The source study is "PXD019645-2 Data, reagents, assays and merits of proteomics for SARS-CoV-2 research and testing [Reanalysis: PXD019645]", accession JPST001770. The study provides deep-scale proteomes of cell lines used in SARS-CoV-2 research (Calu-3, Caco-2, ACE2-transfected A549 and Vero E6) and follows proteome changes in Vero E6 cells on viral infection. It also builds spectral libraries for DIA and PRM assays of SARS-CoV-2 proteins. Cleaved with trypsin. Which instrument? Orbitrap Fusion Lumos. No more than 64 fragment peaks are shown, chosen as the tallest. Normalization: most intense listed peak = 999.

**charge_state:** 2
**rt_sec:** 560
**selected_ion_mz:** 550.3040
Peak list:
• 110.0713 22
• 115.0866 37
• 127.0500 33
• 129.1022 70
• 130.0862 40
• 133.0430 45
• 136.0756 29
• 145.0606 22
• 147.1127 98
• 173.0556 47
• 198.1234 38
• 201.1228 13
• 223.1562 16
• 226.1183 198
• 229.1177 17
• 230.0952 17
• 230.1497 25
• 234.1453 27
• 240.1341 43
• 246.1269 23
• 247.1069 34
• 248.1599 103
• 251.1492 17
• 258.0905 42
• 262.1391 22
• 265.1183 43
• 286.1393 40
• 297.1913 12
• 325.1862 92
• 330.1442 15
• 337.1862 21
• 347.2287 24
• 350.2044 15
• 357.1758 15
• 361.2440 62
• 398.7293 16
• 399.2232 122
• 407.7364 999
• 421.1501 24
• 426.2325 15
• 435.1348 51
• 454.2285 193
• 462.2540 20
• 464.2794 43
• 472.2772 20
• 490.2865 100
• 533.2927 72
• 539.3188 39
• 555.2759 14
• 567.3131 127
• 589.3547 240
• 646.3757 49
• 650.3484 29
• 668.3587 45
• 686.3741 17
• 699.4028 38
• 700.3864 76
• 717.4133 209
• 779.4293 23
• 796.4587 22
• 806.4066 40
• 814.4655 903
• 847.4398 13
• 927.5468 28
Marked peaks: 407.7364 -> y7²⁺ | 814.4655 -> y7 | 589.3547 -> y5 | 717.4133 -> y6 | 226.1183 -> int. PQ | 454.2285 -> int. DLPQ | 567.3131 -> int. PQVEI | 399.2232 -> y7-NH3²⁺ | 248.1599 -> y2 | 490.2865 -> y4 | 147.1127 -> y1 | 325.1862 -> int. PQV | 700.3864 -> y6-NH3 | 129.1022 -> y1-H2O | 361.2440 -> y3 | 173.0556 -> b2 | 668.3587 -> int. PQVEIT | 464.2794 -> y8²⁺ | 286.1393 -> b3 | 130.0862 -> y1-NH3 | 699.4028 -> y6-H2O | 198.1234 -> int. PQ-CO | 927.5468 -> y8 | 230.1497 -> y2-H2O | 796.4587 -> y7-H2O | 145.0606 -> a2 | 472.2772 -> y4-H2O | 229.1177 -> int. DL | 398.7293 -> y7-H2O²⁺ | 357.1758 -> int. QVE | 350.2044 -> y6-H2O²⁺ | 201.1228 -> int. DL-CO
Leading candidate: GDLPQVEITK [very strong]
Modifications: none | Formula: C48H82N12O17 | Precursor mass error: +1.2 ppm | Backbone bonds with an ion: 8 of 9 | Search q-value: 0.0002 | Neutral mass: 1098.593 Da